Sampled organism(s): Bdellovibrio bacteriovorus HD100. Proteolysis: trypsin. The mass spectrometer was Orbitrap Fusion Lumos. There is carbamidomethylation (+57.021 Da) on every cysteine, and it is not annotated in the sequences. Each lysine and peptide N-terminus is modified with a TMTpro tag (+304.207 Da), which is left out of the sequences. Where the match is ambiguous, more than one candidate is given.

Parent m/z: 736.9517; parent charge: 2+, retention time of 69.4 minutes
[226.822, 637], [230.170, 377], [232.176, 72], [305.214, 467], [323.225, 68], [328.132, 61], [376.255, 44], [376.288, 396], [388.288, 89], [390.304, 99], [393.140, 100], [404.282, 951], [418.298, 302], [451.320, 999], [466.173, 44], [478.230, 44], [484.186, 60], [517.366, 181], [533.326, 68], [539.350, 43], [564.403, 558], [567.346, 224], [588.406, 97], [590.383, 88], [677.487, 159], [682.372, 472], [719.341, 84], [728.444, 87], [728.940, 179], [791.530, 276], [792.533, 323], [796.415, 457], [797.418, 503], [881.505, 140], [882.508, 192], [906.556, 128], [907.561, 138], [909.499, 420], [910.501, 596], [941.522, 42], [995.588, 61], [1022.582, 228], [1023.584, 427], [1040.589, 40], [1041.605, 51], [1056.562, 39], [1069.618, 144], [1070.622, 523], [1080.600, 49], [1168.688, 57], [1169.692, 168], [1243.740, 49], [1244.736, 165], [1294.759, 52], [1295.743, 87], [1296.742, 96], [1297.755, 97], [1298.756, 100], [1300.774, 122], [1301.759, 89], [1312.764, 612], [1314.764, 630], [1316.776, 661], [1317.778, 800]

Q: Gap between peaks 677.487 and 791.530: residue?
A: The observed gap, 114.043, agrees with the residue mass of asparagine (N), 114.043.

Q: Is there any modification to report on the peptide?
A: No reportable modification.

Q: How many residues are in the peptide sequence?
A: Peptide length = 7 residues.

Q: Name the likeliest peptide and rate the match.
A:
  VYDNILK	0.99

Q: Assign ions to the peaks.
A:
mz,ion
451.320,y1+
564.403,y2+
677.487,y3+
791.530,y4+
906.556,y5+
1069.618,y6+
404.282,b1+
567.346,b2+
682.372,b3+
796.415,b4+
909.499,b5+
1022.582,b6+
376.288,a1+
539.350,a2+
881.505,a5+
728.444,precursor-NH3++
393.140,int YDN
305.214,whole tag
907.561,y5+ isotope

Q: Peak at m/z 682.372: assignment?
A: m/z 682.372 is due to b3+, that is, the first 3 residues (VYD), charge 1+.

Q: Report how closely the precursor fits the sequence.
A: Calc. m/z 736.9521, error -0.5 ppm.